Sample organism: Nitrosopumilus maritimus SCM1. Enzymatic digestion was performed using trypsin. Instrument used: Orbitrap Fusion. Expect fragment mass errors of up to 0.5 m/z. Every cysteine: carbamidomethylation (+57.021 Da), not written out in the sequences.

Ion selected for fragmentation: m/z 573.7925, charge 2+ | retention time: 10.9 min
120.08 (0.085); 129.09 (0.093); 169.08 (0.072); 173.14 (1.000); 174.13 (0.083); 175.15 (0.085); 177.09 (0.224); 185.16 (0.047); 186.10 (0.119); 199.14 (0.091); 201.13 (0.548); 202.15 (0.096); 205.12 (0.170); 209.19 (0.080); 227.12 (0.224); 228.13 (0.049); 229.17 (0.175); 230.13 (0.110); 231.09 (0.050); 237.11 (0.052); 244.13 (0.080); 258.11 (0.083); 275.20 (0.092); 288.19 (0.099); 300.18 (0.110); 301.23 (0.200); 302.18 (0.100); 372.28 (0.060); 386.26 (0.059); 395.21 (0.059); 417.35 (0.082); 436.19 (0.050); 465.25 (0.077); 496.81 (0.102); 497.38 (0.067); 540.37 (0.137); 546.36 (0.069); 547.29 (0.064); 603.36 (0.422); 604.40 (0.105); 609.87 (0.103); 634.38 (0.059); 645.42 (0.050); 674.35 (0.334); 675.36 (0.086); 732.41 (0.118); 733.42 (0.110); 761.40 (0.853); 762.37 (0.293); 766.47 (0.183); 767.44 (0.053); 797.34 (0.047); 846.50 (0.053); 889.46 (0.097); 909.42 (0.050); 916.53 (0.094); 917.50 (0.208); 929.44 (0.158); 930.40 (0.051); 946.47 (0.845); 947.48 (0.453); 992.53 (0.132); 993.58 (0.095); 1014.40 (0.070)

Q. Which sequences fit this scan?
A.
#1 SLGQSAGEELR (99%)

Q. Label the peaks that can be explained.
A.
173.14  a2
175.15  y1
201.13  b2
258.11  b3
288.19  y2
372.28  y7-H2O++
386.26  b4
417.35  y3
436.19  y8-H2O++
546.36  y4
603.36  y5
604.40  y5 iso1
674.35  y6
675.36  y6 iso1
761.40  y7
762.37  y7 iso1
889.46  y8
929.44  y9-NH3
930.40  y9-NH3 iso1
946.47  y9
947.48  y9 iso1